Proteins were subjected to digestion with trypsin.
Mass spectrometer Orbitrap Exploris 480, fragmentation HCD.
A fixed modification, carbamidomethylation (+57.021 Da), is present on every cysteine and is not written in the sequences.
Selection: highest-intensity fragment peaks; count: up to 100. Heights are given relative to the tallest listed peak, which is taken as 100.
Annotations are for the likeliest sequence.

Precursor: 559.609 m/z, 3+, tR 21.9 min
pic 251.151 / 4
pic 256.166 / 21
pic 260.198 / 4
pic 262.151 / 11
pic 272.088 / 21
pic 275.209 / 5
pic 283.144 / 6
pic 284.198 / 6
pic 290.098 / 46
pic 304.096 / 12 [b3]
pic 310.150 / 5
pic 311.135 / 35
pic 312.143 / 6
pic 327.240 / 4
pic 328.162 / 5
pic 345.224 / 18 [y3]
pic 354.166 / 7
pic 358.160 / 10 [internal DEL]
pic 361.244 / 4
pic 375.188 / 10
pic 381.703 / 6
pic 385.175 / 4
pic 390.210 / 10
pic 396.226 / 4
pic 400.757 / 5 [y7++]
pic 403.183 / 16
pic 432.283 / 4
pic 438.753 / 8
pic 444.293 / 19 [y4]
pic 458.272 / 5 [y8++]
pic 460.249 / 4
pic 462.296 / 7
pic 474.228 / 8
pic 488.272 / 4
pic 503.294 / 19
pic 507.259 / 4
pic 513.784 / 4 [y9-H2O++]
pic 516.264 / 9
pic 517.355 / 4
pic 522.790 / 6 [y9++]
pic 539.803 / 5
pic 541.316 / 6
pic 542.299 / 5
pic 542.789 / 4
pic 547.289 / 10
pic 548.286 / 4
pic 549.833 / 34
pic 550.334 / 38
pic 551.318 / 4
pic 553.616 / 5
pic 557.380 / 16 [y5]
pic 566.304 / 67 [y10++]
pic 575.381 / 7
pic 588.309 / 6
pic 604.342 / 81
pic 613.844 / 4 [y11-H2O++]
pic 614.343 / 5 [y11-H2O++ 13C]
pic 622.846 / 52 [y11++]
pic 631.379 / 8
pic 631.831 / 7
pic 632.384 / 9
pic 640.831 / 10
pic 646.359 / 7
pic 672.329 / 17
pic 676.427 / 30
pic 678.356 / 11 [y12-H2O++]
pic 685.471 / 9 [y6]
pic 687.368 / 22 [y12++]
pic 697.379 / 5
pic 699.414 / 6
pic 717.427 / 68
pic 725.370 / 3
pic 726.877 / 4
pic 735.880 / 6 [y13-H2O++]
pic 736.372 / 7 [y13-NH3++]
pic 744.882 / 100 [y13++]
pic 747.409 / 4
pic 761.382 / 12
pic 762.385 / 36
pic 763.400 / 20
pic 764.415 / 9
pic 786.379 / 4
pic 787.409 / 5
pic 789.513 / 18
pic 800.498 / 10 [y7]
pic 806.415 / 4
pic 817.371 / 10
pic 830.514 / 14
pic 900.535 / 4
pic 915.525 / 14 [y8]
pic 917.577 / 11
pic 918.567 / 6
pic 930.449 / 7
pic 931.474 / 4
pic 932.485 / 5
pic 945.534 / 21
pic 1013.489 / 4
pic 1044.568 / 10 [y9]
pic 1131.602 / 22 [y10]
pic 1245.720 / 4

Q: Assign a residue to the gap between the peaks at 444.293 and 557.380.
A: Delta = 113.087; match: leucine or isoleucine (L/I) (residue mass 113.084).

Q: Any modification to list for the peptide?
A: The answer is no.

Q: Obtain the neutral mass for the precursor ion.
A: Mass (neutral) 1675.805 Da, computed as (m/z − 1.00728) × 3.

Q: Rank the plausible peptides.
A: GMDELSEDDKLVVAR
Certainty: 99%
Competing matches: n/a

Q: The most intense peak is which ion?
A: The peak at m/z 744.882 comes from y13++, that is, the last 13 residues (DELSEDDKLVVAR), charge 2+.